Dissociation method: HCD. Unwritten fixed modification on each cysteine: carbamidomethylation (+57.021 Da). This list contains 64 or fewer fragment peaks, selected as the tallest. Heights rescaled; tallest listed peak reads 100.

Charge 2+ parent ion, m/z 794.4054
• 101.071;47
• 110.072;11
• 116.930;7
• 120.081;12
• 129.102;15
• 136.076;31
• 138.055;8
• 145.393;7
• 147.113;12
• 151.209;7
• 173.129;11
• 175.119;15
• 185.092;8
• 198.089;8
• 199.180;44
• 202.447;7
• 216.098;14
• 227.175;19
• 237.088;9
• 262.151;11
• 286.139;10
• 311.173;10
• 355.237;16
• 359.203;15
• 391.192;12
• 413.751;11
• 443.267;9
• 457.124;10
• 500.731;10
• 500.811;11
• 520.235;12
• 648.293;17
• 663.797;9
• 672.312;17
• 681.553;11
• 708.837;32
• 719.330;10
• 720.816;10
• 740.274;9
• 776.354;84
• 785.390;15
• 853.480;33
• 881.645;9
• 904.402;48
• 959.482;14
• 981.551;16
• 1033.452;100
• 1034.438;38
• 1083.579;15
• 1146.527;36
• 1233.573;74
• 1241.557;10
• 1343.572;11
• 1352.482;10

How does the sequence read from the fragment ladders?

The 2+ precursor ion, m/z 794.4054, has neutral mass 1586.796 Da.

y series, C-terminal residue first, counted from water plus a proton (19.018):
y1 175.119: +156.101 = R
y2 262.151: +87.032 = S
y3 391.192: +129.041 = E
y4 520.235: +129.043 = E
y5 648.293: +128.058 = Q
y6 719.330: +71.037 = A
y7 776.354: +57.024 = G
y8 904.402: +128.048 = Q
y9 1033.452: +129.050 = E
y10 1146.527: +113.075 = L/I
y11 1233.573: +87.046 = S
Step from the last y ion to MH+: 354.23 = a gap, not read here

b ions in order from the N-terminus, measured from a proton (1.007):
b2 227.175: +226.168 = maybe L/I + L/I
b3 355.237: +128.062 = Q

So far the sequence reads [gap 226.168]QSLEQGAQEESR, with masses in place of the unread parts. Any L could be I.

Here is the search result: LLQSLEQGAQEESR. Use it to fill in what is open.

226.168 = LL (calculated 226.168)
Its calculated mass is 1586.790 Da, and the precursor gives 1586.796.

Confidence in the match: very strong, 99%
Labelled peaks: 101.071 = imm Q, 175.119 = y1, 198.089 = int. QS-H2O, 199.180 = a2, 216.098 = int. QS, 227.175 = b2, 262.151 = y2, 355.237 = b3, 391.192 = y3, 520.235 = y4, 648.293 = y5, 672.312 = y12-H2O++, 719.330 = y6, 776.354 = y7, 785.390 = prec-H2O++, 904.402 = y8, 1033.452 = y9, 1146.527 = y10, 1233.573 = y11